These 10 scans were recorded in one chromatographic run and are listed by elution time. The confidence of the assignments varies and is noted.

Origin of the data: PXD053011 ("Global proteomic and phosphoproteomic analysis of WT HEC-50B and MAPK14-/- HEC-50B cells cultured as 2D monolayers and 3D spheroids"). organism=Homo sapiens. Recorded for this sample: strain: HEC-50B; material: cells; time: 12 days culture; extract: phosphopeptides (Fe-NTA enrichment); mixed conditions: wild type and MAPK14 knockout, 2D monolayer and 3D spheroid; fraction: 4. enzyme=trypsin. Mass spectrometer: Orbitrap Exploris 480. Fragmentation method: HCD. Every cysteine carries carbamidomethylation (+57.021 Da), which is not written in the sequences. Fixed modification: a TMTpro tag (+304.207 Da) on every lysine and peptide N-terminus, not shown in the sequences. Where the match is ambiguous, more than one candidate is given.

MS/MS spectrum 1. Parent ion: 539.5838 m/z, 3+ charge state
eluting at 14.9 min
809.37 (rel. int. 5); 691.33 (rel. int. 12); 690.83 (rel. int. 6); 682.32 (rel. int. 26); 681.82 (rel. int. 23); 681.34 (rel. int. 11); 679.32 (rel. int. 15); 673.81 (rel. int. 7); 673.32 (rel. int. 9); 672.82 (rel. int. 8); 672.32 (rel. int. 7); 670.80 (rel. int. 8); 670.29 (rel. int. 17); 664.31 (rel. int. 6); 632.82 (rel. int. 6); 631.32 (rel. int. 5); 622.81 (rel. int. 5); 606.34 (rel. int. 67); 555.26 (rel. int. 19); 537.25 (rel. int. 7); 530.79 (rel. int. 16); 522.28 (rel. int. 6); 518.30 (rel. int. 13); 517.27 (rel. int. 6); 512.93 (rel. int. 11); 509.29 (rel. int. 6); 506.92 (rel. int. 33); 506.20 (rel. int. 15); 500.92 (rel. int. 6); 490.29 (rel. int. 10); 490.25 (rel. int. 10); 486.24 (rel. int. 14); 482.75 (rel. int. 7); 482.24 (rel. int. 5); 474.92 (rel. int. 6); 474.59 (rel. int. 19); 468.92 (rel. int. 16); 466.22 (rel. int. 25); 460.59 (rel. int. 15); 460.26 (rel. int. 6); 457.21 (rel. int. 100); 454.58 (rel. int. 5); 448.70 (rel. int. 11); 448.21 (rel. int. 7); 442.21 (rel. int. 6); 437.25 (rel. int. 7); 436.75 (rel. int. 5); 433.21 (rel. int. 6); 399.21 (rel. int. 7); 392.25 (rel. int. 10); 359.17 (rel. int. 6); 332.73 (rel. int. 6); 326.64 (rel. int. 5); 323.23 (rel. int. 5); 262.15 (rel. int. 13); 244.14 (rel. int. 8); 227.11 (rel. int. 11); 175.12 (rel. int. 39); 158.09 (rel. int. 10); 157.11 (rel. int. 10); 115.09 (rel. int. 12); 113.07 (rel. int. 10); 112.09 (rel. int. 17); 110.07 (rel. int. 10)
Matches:
1. SVDSRDS(+79.97)SHSR (confidence 98%)
Mods: phosphorylation on S7 | Matched intensity: 48% | Cleavages seen: 7 of 10 | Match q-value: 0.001 | Protein match: Thyroid hormone receptor-associated protein 3 (THRAP3, Q9Y2W1)
Ion assignments: 175.12 y1+ +R; 262.15 y2+ +S; 399.21 y3+ +H; 486.24 y4+ +S; 506.20 y8++; 392.25 b1+ +S; 606.34 b3+ +VD; 482.75 b6++ +SRD; 157.11 y1-H2O+; 158.09 y1-NH3+; 244.14 y2-H2O+; 555.26 y5-H3PO4+; 670.29 y6-H3PO4+; 457.21 y8-H3PO4++; 517.27 b7-H3PO4++; 506.92 precursor-H3PO4+++; 359.17 int DSR; 110.07 Imm-H; 112.09 Imm-R-NH3

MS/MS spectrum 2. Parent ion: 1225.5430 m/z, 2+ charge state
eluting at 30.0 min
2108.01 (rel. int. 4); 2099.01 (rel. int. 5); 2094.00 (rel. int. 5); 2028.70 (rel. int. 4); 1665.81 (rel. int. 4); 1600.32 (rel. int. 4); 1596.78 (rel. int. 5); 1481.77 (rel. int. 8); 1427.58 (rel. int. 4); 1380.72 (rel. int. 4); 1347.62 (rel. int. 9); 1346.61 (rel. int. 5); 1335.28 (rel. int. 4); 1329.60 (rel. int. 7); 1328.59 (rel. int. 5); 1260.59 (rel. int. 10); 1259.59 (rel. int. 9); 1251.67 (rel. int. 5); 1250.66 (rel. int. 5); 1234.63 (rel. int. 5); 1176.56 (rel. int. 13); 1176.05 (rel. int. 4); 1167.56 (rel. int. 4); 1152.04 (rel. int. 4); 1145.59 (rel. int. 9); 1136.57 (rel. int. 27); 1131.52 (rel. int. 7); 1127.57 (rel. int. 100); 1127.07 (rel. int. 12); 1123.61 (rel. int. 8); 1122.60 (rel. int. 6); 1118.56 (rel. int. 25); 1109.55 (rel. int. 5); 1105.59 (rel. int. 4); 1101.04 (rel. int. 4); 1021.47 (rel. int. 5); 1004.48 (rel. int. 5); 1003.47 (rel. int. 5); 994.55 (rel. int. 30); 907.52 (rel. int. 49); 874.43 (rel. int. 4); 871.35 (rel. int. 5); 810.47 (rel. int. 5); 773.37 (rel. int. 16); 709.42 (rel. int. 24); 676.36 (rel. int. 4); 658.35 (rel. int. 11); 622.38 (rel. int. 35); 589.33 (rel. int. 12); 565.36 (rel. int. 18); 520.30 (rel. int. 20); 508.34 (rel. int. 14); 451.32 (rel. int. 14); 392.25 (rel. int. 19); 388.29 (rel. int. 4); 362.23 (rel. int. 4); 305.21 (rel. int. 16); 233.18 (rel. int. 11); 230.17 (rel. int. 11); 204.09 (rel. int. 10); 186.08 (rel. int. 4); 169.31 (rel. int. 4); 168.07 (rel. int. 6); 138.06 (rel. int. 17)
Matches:
1. SQS(+79.97)SDT(+79.97)EQQSPTSGGGK as its M+1 isotope (confidence 65%)
2. SQS(+79.97)S(+79.97)DTEQQSPTSGGGK as its M+1 isotope (confidence 25%)
3. SQSS(+79.97)DT(+79.97)EQQSPTSGGGK as its M+1 isotope (confidence 10%)
Protein match: Eukaryotic translation initiation factor 4B (EIF4B, P23588)
Ion assignments (best match): 451.32 y1+ +K; 508.34 y2+ +G; 565.36 y3+ +G; 622.38 y4+ +G; 709.42 y5+ +S; 810.47 y6+ +T; 907.52 y7+ +P; 994.55 y8+ +S; 1122.60 y9+ +Q; 1250.66 y10+ +Q; 392.25 b1+ +S; 520.30 b2+ +Q; 1105.59 y9-NH3+; 589.33 b3-H3PO4+; 676.36 b4-H3PO4+; 871.35 b5-H2O+; 1176.05 precursor-H3PO4++; 305.21 whole tag; 1176.56 precursor-H3PO4++ 13C; 1251.67 y10+ 13C

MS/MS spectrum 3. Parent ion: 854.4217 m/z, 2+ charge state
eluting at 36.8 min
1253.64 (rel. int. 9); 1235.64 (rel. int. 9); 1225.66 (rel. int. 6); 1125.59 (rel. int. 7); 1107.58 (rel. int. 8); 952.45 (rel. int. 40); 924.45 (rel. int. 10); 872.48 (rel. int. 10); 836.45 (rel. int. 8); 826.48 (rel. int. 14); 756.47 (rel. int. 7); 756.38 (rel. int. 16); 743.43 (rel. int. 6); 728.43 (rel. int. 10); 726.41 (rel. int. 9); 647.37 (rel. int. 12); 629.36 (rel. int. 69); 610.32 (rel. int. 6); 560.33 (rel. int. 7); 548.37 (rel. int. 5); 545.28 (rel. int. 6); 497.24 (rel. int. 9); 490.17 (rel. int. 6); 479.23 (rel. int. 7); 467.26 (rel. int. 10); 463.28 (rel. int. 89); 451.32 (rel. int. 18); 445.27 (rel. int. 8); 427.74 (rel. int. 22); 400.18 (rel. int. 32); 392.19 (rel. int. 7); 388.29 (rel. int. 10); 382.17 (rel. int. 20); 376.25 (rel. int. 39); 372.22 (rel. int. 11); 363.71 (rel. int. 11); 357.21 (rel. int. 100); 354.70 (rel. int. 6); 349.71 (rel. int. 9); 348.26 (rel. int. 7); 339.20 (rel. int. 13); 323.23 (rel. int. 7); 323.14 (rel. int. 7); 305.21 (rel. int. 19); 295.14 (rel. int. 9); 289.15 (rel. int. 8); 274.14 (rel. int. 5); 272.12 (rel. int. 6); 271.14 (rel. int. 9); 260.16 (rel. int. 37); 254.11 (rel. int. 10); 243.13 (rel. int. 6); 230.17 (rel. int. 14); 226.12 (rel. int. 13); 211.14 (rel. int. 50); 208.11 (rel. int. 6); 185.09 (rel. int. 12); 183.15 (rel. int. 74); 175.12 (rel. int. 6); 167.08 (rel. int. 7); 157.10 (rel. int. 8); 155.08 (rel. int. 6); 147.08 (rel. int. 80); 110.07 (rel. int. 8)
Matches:
1. ASPS(+79.97)PQPSSQPLQ (confidence 98%)
Mods: phosphorylation on S4 | Matched intensity: 73% | Cleavages seen: 7 of 12 | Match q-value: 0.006 | Protein match: Echinoderm microtubule-associated protein-like 4 (EML4, Q9HC35)
Ion assignments: 147.08 y1+ +Q; 260.16 y2+ +L; 357.21 y3+ +P; 756.38 y7+; 376.25 b1+ +A; 463.28 b2+ +S; 560.33 b3+ +P; 952.45 b6+ +S(+79.97)PQ; 243.13 y2-NH3+; 339.20 y3-H2O+; 467.26 y4-H2O+; 445.27 b2-H2O+; 629.36 b4-H3PO4+; 726.41 b5-H3PO4+; 1125.59 b9-H3PO4+; 1253.64 b10-H3PO4+; 348.26 a1+; 924.45 a6+; 157.10 int SP-CO; 167.08 int SP-H2O; 183.15 int PL-CO; 185.09 int SP; 211.14 int PL; 226.12 int PQ; 254.11 int PSS-H2O; 272.12 int PSS; 400.18 int QPSS; 490.17 int PS(+79.97)PQ; 497.24 int PQPSS; 610.32 int PSSQPL; 305.21 whole tag

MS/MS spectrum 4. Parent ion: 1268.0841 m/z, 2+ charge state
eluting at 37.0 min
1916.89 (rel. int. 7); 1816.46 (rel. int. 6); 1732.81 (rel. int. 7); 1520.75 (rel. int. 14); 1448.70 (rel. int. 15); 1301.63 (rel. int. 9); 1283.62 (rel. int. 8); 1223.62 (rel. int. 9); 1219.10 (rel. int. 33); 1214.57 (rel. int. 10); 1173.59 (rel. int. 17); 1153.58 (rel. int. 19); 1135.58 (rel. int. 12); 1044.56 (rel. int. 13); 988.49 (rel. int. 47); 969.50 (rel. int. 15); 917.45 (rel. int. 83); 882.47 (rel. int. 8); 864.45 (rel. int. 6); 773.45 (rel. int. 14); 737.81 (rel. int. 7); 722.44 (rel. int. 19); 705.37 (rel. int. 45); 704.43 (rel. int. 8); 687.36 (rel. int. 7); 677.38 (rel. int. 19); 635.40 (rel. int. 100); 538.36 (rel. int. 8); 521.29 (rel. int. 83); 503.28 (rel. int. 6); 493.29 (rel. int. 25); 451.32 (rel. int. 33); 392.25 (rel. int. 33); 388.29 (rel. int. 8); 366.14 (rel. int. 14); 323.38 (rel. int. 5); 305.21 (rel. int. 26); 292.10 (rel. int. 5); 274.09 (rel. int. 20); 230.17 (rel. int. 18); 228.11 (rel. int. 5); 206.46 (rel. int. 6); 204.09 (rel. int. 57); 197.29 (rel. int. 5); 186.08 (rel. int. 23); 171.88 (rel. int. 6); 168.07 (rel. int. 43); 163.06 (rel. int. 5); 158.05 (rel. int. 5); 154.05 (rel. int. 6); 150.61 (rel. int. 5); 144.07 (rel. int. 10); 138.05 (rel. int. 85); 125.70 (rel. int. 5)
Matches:
1. SEPSPDAPES(+79.97)PSSCSPSK as its M+1 isotope (confidence 90%)
2. SEPSPDAPESPS(+79.97)SCSPSK as its M+1 isotope (confidence 10%)
Mods: phosphorylation on S10 | Matched intensity: 56% | Cleavages seen: 12 of 17 | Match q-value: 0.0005 | Protein match: NHS-like protein 1 (NHSL1, Q5SYE7)
Ion assignments (best match): 451.32 y1+ +K; 538.36 y2+ +S; 635.40 y3+ +P; 722.44 y4+ +S; 882.47 y5+ +C; 969.50 y6+ +S; 1153.58 y8+ +PS; 392.25 b1+ +S; 521.29 b2+ +E; 705.37 b4+ +PS; 917.45 b6+ +PD; 988.49 b7+ +A; 704.43 y4-H2O+; 864.45 y5-H2O+; 1135.58 y8-H2O+; 1448.70 y11-H3PO4+; 503.28 b2-H2O+; 687.36 b4-H2O+; 1283.62 b10-H3PO4+; 493.29 a2+; 677.38 a4+; 305.21 whole tag

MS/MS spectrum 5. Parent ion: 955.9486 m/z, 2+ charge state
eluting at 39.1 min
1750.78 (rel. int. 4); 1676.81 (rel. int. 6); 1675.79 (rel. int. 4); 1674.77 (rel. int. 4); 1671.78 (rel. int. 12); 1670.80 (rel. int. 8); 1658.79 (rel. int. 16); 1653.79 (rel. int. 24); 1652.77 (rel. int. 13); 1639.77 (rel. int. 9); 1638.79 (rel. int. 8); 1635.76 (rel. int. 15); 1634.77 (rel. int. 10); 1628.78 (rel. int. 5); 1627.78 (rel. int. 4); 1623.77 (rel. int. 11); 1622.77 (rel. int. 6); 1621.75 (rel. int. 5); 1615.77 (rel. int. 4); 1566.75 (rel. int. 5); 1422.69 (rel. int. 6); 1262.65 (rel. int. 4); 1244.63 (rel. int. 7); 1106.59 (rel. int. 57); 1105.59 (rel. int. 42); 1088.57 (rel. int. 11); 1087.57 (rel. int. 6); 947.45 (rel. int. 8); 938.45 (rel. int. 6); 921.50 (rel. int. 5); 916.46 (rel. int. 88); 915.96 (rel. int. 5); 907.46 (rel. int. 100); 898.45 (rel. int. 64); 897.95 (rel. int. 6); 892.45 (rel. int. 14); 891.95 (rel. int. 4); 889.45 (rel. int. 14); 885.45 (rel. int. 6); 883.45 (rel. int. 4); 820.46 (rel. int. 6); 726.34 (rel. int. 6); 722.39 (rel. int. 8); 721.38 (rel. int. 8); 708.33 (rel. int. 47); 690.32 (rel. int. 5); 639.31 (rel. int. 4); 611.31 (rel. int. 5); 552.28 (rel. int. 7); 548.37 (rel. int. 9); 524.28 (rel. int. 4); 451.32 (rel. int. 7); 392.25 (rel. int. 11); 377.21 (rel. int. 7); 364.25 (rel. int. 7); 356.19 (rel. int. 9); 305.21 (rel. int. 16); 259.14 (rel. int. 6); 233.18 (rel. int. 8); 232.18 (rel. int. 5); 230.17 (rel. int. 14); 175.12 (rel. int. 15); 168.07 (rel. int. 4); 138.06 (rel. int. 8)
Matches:
1. SCSS(+79.97)PSTVGSSLTTR (confidence 98%)
Mods: phosphorylation on S4 | Matched intensity: 30% | Cleavages seen: 9 of 14 | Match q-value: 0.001 | Protein match: BRCA2-interacting transcriptional repressor EMSY (EMSY, Q7Z589)
Ion assignments: 175.12 y1+ +R; 377.21 y3+ +TT; 721.38 y7+; 820.46 y8+ +V; 921.50 y9+ +T; 1105.59 y11+ +PS; 392.25 b1+ +S; 552.28 b2+ +C; 639.31 b3+ +S; 259.14 y2-NH3+; 1087.57 y11-H2O+; 708.33 b4-H3PO4+; 1638.79 b14-H3PO4+; 364.25 a1+; 524.28 a2+; 611.31 a3+; 305.21 whole tag; 1106.59 y11+ 13C

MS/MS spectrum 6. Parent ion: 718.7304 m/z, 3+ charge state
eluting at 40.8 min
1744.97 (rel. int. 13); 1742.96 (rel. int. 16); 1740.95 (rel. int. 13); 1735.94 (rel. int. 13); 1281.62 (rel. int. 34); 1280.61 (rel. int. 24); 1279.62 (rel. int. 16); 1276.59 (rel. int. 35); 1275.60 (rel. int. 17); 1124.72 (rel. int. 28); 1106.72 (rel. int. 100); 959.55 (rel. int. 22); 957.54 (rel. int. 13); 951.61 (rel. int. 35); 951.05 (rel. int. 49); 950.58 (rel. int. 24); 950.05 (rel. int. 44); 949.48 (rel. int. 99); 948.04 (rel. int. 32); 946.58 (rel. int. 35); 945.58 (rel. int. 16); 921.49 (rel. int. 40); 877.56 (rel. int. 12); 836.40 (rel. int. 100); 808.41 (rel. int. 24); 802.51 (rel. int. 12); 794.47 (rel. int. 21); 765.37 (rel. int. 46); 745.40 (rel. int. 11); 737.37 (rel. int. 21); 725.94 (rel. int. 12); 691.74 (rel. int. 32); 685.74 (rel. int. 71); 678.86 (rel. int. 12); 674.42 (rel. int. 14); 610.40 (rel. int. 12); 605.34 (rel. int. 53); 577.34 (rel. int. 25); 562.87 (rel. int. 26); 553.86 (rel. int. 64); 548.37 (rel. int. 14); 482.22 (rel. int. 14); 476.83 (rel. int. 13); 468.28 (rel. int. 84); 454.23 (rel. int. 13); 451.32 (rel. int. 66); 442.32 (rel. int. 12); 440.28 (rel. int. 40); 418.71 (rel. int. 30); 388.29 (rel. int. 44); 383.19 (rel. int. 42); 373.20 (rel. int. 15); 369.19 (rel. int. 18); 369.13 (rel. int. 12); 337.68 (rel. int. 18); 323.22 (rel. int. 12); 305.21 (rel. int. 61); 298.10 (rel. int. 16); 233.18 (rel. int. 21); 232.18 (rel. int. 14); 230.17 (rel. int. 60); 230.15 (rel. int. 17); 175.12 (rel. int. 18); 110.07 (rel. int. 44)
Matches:
1. YHCAIPGS(+79.97)KK as its M+1 isotope (confidence 99%)
Mods: phosphorylation on S8 | Matched intensity: 56% | Cleavages seen: 7 of 9 | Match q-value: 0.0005 | Protein match: Intermembrane lipid transfer protein VPS13C (VPS13C, Q709C8)
Ion assignments: 451.32 y1+ +K; 442.32 y2++ +K; 468.28 b1+ +Y; 605.34 b2+ +H; 765.37 b3+ +C; 383.19 b3++; 836.40 b4+ +A; 418.71 b4++; 949.48 b5+ +I; 476.83 y3-H3PO4++; 1106.72 y5-H3PO4+; 553.86 y5-H3PO4++; 610.40 y6-H3PO4++; 725.94 y8-H3PO4++; 794.47 y9-H3PO4++; 440.28 a1+; 577.34 a2+; 737.37 a3+; 808.41 a4+; 921.49 a5+; 685.74 precursor-H3PO4+++; 298.10 int HC; 369.13 int HCA; 482.22 int HCAI; 110.07 Imm-H; 305.21 whole tag

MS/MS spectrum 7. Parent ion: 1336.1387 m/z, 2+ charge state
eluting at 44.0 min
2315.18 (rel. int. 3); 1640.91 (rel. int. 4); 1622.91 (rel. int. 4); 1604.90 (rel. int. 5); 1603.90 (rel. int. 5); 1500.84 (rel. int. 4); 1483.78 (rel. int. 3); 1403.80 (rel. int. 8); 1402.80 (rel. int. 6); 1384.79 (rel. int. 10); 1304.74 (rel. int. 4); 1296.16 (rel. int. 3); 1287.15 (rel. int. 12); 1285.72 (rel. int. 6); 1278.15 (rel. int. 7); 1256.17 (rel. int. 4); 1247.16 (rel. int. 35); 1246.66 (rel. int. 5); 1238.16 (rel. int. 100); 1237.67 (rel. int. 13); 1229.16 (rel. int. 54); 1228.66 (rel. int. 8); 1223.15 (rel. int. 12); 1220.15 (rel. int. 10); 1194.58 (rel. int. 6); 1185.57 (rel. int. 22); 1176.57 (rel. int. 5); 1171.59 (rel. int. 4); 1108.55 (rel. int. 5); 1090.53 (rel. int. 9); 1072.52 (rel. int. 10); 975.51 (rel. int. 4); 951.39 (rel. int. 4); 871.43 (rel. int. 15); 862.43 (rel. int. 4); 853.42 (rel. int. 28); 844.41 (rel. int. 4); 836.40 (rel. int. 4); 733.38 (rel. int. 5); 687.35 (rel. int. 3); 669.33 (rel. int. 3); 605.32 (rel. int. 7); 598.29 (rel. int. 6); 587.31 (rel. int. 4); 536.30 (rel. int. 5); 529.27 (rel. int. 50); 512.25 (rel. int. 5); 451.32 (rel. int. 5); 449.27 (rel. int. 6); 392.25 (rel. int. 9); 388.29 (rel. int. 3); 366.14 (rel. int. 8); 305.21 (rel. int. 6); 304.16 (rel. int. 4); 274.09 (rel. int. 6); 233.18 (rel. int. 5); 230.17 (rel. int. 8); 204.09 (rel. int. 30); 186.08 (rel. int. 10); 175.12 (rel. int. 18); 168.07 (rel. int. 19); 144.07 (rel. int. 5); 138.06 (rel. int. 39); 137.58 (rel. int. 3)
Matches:
1. SGSS(+79.97)QELDVKPSAS(+79.97)PQER as its M+1 isotope (confidence 95%)
Mods: phosphorylation on S4 and phosphorylation on S14 | Matched intensity: 26% | Cleavages seen: 7 of 17 | Protein match: Serine/arginine repetitive matrix protein 2 (SRRM2, Q9UQ35)
Ion assignments: 175.12 y1+ +R; 304.16 y2+ +E; 529.27 y4+ +PQ; 951.39 y8+; 392.25 b1+ +S; 449.27 b2+ +G; 536.30 b3+ +S; 512.25 y4-NH3+; 598.29 y5-H3PO4+; 669.33 y6-H3PO4+; 853.42 y8-H3PO4+; 1285.72 y9-H3PO4+; 1384.79 y10-H3PO4+; 605.32 b4-H3PO4+; 733.38 b5-H3PO4+; 862.43 b6-H3PO4+; 975.51 b7-H3PO4+; 1090.53 b8-H3PO4+; 305.21 whole tag

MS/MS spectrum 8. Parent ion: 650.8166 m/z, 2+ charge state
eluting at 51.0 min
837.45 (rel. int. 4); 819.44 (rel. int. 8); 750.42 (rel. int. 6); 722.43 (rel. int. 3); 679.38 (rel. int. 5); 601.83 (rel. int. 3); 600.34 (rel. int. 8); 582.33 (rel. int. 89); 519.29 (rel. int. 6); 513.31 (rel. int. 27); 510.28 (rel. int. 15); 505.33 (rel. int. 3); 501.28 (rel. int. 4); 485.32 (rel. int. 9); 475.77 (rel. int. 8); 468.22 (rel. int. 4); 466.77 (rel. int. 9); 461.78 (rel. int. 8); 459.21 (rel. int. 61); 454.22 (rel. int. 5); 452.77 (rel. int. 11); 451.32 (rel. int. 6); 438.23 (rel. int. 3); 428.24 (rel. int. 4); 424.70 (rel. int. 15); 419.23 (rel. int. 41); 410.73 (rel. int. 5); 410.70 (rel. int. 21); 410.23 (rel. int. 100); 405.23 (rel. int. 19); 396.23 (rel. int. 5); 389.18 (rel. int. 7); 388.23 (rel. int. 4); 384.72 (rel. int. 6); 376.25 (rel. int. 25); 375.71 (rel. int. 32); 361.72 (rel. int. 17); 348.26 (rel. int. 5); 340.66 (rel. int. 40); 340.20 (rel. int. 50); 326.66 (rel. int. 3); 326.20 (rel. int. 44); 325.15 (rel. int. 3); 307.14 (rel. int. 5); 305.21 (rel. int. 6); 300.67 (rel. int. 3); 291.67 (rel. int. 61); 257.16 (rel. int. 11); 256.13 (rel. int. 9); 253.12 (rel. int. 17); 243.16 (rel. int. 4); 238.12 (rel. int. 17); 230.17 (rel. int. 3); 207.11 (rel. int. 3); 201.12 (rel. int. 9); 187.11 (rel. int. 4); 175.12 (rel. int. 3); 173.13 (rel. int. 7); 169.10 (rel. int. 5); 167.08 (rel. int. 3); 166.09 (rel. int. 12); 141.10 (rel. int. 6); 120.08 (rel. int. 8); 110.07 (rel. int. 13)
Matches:
1. AHS(+79.97)PASLSF (confidence 99%)
Mods: phosphorylation on S3 | Matched intensity: 53% | Cleavages seen: 7 of 8 | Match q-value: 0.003 | Protein match: Protein mono-ADP-ribosyltransferase PARP4 (PARP4, Q9UKK3)
Ion assignments: 166.09 y1+ +F; 253.12 y2+ +S; 376.25 b1+ +A; 513.31 b2+ +H; 389.18 b4++ +S(+79.97)P; 424.70 b5++ +A; 468.22 b6++ +S; 582.33 b3-H3PO4+; 679.38 b4-H3PO4+; 340.20 b4-H3PO4++; 750.42 b5-H3PO4+; 375.71 b5-H3PO4++; 837.45 b6-H3PO4+; 419.23 b6-H3PO4++; 459.21 b6-H2O++; 475.77 b7-H3PO4++; 519.29 b8-H3PO4++; 348.26 a1+; 485.32 a2+; 601.83 precursor-H3PO4++; 141.10 int PA-CO; 169.10 int PA; 173.13 int SL-CO; 201.12 int SL; 238.12 int PAS-H2O; 256.13 int PAS; 110.07 Imm-H; 120.08 Imm-F; 305.21 whole tag

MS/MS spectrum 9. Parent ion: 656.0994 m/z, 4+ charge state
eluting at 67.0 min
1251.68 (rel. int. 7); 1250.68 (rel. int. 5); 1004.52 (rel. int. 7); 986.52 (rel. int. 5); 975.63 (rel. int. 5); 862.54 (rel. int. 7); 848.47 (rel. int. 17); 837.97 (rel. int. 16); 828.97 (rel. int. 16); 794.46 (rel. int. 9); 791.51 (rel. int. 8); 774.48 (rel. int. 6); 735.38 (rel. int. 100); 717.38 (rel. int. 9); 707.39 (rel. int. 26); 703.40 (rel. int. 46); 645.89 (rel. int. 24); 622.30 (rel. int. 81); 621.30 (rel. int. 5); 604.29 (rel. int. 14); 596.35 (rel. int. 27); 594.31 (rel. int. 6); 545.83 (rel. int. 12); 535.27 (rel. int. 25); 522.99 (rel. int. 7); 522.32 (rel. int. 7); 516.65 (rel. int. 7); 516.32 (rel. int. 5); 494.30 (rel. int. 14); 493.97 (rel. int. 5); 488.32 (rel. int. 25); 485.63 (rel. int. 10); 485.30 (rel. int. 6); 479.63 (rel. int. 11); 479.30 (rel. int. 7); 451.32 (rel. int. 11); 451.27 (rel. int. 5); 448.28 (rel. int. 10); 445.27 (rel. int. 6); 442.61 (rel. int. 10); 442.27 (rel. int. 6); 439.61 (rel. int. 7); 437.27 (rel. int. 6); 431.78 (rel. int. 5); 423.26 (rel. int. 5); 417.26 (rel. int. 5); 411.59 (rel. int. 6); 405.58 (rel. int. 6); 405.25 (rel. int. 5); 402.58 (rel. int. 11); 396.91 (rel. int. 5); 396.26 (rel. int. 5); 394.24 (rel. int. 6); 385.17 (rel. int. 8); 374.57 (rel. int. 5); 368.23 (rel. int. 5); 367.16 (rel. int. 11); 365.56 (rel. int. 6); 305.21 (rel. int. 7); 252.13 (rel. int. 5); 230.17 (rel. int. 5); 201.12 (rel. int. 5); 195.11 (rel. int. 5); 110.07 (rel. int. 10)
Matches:
1. DDSIISS(+79.97)LDVTDIAPSRK as its M+1 isotope (confidence 85%)
2. DDSIIS(+79.97)SLDVTDIAPSRK as its M+1 isotope (confidence 15%)
Mods: phosphorylation on S7 | Matched intensity: 65% | Cleavages seen: 12 of 17 | Protein match: DNA repair protein XRCC4 (XRCC4, Q13426)
Ion assignments (best match): 451.32 y1+ +K; 791.51 y4+ +PSR; 396.26 y4++; 862.54 y5+ +A; 431.78 y5++; 975.63 y6+ +I; 488.32 y6++; 545.83 y7++ +D; 596.35 y8++ +T; 645.89 y9++ +V; 703.40 y10++ +D; 535.27 b2+ +DD; 622.30 b3+ +S; 735.38 b4+ +I; 848.47 b5+ +I; 774.48 y4-NH3+; 423.26 y5-NH3++; 794.46 y12-H3PO4++; 837.97 y13-H3PO4++; 604.29 b3-H2O+; 717.38 b4-H2O+; 1004.52 b7-H3PO4+; 594.31 a3+; 707.39 a4+; 201.12 int SI; 305.21 whole tag

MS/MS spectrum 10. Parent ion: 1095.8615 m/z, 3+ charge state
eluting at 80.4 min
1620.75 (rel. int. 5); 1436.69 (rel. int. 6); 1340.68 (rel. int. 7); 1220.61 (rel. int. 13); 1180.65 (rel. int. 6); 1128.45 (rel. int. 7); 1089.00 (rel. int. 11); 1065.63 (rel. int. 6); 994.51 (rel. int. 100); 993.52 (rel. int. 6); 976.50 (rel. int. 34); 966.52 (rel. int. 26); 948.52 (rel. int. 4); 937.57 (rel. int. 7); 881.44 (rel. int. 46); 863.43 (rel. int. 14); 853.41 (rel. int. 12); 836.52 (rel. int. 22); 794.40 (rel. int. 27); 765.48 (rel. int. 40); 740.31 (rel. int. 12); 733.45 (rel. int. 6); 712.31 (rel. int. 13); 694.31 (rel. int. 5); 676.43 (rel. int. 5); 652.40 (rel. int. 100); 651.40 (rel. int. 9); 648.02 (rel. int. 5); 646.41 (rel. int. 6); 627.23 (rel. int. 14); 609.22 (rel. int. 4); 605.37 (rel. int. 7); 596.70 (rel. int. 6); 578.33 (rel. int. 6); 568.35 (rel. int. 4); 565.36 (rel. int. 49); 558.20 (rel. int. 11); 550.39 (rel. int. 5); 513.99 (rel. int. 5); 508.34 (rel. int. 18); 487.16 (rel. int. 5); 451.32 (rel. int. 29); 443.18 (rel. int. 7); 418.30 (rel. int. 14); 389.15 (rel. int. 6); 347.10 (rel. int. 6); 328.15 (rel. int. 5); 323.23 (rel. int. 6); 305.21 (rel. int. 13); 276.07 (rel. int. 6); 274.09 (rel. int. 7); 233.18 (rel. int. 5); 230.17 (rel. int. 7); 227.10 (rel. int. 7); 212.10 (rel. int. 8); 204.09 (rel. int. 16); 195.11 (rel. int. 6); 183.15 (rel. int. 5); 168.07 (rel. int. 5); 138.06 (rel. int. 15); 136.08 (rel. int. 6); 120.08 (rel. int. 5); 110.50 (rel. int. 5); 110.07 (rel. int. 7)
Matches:
1. LCTDSLPETDDS(+79.97)LLCDAGTAISGGK as its M+1 isotope (confidence 95%)
Mods: phosphorylation on S12 | Matched intensity: 72% | Cleavages seen: 17 of 24 | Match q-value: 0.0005 | Protein match: Histone-lysine N-methyltransferase 2D (KMT2D, O14686)
Ion assignments: 451.32 y1+ +K; 508.34 y2+ +G; 565.36 y3+ +G; 652.40 y4+ +S; 765.48 y5+ +I; 836.52 y6+ +A; 937.57 y7+ +T; 1065.63 y9+ +AG; 1180.65 y10+ +D; 1340.68 y11+ +C; 418.30 b1+ +L; 578.33 b2+ +C; 794.40 b4+ +TD; 881.44 b5+ +S; 994.51 b6+ +L; 1220.61 b8+ +PE; 1436.69 b10+ +TD; 1089.00 y18-NH3++; 863.43 b5-H2O+; 976.50 b6-H2O+; 966.52 a6+; 227.10 int PE; 276.07 int CD; 328.15 int PET; 347.10 int CDA; 389.15 int LCD; 443.18 int PETD; 558.20 int PETDD; 305.21 whole tag